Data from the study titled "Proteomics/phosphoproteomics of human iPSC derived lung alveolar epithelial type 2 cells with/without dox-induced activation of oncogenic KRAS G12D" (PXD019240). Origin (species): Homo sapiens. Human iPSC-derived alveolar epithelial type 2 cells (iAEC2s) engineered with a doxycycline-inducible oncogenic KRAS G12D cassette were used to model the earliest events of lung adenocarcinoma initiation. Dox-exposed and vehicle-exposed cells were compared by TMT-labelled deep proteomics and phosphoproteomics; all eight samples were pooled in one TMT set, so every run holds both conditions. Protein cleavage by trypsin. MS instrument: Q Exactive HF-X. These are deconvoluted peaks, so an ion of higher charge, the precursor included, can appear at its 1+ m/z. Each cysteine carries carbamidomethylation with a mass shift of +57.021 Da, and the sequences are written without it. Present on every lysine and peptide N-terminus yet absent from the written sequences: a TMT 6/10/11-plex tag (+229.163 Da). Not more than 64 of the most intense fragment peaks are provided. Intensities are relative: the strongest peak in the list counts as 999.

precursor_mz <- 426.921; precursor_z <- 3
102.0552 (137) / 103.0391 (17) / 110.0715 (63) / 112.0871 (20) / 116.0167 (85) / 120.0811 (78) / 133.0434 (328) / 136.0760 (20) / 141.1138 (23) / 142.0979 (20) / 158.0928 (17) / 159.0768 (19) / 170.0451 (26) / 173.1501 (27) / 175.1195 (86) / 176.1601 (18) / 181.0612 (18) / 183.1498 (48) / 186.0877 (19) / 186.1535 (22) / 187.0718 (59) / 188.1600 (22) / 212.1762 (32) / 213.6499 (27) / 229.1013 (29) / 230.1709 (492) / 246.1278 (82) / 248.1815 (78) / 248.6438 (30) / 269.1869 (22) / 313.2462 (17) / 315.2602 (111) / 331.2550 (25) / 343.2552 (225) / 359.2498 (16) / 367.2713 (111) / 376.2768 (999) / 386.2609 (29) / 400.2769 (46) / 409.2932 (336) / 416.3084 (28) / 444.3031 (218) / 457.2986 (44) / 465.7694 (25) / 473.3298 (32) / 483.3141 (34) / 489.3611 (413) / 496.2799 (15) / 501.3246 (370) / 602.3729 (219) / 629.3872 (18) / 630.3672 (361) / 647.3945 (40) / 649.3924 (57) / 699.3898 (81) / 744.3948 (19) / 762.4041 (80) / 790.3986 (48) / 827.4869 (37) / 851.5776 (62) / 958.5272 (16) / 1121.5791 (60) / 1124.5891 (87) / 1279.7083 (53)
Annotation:
- y1, 376.2768
- y2, 489.3611
- y3, 649.3924
- b1, 343.2552
- b2, 444.3031
- b3, 501.3246
- b4, 630.3672
- b5, 790.3986
- y1-NH3, 359.2498
- b3-H2O, 483.3141
- a1, 315.2602
- a2, 416.3084
- a3, 473.3298
- a4, 602.3729
- a5, 762.4041
- TG internal, 159.0768
- GE internal, 187.0718
- imm(E), 102.0552
- imm(C(cam)), 133.0434
- whole tag, 230.1709
Leading candidate: LTGECLK (98%)
Explained intensity: 67%; Backbone bonds with an ion: 6 of 6; Neutral mass: 1277.741 Da; Residues whose order the peaks leave open: none